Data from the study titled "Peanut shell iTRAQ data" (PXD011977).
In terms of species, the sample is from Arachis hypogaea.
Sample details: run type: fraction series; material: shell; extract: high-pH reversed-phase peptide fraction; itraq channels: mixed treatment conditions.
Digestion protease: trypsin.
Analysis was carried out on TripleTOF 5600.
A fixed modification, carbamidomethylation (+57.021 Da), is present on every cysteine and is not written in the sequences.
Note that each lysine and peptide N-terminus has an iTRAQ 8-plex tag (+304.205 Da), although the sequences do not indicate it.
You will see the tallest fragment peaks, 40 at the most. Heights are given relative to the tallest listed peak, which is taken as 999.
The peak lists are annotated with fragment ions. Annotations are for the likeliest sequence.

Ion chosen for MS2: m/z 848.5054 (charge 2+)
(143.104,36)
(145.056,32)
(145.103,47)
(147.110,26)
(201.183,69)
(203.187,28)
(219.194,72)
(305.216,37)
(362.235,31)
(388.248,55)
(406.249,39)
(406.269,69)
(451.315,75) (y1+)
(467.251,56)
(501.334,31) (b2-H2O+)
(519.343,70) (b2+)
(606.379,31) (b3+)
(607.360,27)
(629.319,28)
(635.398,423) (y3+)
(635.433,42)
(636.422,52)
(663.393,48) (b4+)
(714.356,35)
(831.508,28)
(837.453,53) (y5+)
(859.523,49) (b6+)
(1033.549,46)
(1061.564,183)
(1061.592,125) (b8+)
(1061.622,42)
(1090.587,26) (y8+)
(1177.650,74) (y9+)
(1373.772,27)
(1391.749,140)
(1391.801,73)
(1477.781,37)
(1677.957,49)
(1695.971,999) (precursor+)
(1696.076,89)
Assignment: TISGPVSDPSK
Posterior probability: 0.95
Also possible: nothing close
Modifications: only the fixed ones
Elemental formula: C60[13C]14H126N18[15N]2O24
Precursor mass error: +17.6 ppm
Cleavages seen: 6 of 10
Order not shown by the fragments: T1-I2, P5-V6, S7-D8, P9-S10